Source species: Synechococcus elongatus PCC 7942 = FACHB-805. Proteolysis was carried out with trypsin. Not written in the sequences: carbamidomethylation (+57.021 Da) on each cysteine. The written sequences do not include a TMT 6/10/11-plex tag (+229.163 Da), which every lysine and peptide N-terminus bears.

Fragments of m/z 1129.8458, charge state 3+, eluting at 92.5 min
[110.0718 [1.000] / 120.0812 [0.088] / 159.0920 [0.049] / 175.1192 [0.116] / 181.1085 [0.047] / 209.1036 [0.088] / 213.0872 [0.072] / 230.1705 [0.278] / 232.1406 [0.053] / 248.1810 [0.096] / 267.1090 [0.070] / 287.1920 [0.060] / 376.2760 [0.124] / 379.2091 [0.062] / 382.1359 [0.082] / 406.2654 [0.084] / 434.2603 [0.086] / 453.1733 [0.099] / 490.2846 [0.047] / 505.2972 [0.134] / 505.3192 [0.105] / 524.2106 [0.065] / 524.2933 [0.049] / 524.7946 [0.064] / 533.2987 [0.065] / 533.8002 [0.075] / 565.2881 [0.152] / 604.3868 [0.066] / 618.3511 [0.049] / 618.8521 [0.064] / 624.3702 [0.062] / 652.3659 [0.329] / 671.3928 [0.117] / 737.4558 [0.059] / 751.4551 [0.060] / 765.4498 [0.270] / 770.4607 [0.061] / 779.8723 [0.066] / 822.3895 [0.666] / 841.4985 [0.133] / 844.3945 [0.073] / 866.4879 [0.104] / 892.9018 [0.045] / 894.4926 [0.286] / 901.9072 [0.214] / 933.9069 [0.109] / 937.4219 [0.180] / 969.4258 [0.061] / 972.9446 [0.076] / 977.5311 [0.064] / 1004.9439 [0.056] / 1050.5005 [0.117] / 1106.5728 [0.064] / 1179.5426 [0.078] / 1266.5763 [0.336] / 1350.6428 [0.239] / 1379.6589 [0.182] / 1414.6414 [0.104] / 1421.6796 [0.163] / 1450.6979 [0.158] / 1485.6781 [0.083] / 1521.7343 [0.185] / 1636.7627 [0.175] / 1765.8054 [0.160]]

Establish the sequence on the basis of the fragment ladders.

In neutral form, the 3+ precursor at m/z 1129.8458 has a mass of 3386.516 Da.

Take water plus a proton (19.018) as the start and read the y series from the C-terminus:
y1 175.1192: +156.1014 = R
y2 232.1406: +57.0214 = G
y3 379.2091: +147.0685 = F
y4 565.2881: +186.0790 = W
y ion 822.3895: +257.1014 = tentatively A + W, or C(+57.02) + P, or E + Q, order unknown
y ion 937.4219: +115.0324 = D
y ion 1050.5005: +113.0786 = L/I
y ion 1179.5426: +129.0421 = E
y ion 1266.5763: +87.0337 = S
y ion 1379.6589: +113.0826 = L/I
y ion 1450.6979: +71.0390 = A
y ion 1521.7343: +71.0364 = A
y ion 1636.7627: +115.0284 = D
y ion 1765.8054: +129.0427 = E
Delta (MH+ - last y): 1621.72 = a gap that this step does not resolve

Starting from a proton (1.007), the b series reads from the N-terminus:
b1 287.1920: +286.1847 = G with the terminal +229.16
b2 434.2603: +147.0683 = F
b3 505.2972: +71.0369 = A
b4 652.3659: +147.0687 = F
b5 765.4498: +113.0839 = L/I
b6 894.4926: +129.0428 = E
b ion 1414.6414: +520.1488 = a gap that this step does not resolve
b ion 1485.6781: +71.0367 = A

Between the cleavages of b 1485.6781 and y 1765.8054, by the precursor mass: 137.05 = H

Combined: GFAFLE(520.1488 Da)AHEDAALSELD(257.1014 Da)WFGR. These steps give only the mass of each gap. Each L may be isoleucine.

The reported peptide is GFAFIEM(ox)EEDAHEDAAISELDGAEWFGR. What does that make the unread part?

The gap of 520.1488 is M(ox)EED, calculated 520.148.
The gap of 257.1014 is GAE, calculated 257.101.
Its calculated mass is 3386.524 Da, and the precursor gives 3386.516.

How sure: 0.99
Ion assignments: 110.07: imm. H, 120.08: imm. F, 159.09: imm. W, 175.12: y1, 181.11: internal-AH-CO, 209.10: internal-AH, 230.17: tag ion, 232.14: y2, 267.11: internal-HE, 287.19: b1, 379.21: y3, 382.14: internal-HED, 406.27: a2, 434.26: b2, 453.17: internal-EDAH, 505.30: b3, 565.29: y4, 624.37: a4, 652.37: b4, 737.46: a5, 765.45: b5, 822.39: y7, 894.49: b6, 933.91: b14++, 937.42: y8, 969.43: b15++, 977.53: b7-CH4SO, 1004.94: b16++, 1050.50: y9, 1106.57: b8-CH4SO, 1179.54: y10, 1266.58: y11, 1350.64: b10-CH4SO, 1379.66: y12, 1414.64: b10, 1421.68: b11-CH4SO, 1450.70: y13, 1485.68: b11, 1521.73: y14, 1636.76: y15, 1765.81: y16